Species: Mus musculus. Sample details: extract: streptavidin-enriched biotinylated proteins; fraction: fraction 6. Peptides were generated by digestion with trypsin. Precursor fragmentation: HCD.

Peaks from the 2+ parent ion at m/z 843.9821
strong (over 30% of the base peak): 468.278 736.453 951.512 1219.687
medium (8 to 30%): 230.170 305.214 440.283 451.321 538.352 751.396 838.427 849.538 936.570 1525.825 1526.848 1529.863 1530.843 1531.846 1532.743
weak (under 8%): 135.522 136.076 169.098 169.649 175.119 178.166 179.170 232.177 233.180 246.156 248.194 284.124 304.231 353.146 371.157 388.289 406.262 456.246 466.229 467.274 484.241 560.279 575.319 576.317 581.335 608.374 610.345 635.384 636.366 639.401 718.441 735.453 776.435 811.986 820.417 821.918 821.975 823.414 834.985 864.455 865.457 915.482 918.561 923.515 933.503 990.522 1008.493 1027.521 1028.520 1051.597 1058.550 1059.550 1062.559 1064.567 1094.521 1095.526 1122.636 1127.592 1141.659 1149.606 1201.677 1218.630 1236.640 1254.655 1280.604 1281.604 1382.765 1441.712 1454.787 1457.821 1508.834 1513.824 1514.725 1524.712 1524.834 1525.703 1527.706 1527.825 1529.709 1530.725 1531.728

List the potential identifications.
* [TMTpro]-YPADSLPTSK[TMTpro] (firm)

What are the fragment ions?
y1: 451.32
y2: 538.35
y3: 639.40
y4: 736.45
y5: 849.54
y6: 936.57
y7: 1051.60
y8: 1122.64
y9: 1219.69
y9^2: 610.35
b1: 468.28
b3: 636.37
b4: 751.40
b5: 838.43
b6: 951.51
b8: 1149.61
b9: 1236.64
y4-H2O: 718.44
y6-H2O: 918.56
y9-H2O: 1201.68
b5-H2O: 820.42
b6-H2O: 933.50
b9-H2O: 1218.63
a1: 440.28
a3: 608.37
a6: 923.52
p-H2O^2: 834.99
PA internal: 169.10
PAD internal: 284.12
PADS internal: 371.16
PADSL internal: 484.24
imm. Y: 136.08
cleaved tag: 305.21

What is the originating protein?
Lysocardiolipin acyltransferase 1 (Lclat1, Q3UN02), residues 250 to 259.

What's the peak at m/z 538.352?
The peak at m/z 538.352 is assigned to y2, which represents the last 2 residues (SK), charge 1+.

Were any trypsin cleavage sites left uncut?
None present.

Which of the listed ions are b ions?
b1, b3, b4, b5, b6, b8 and b9.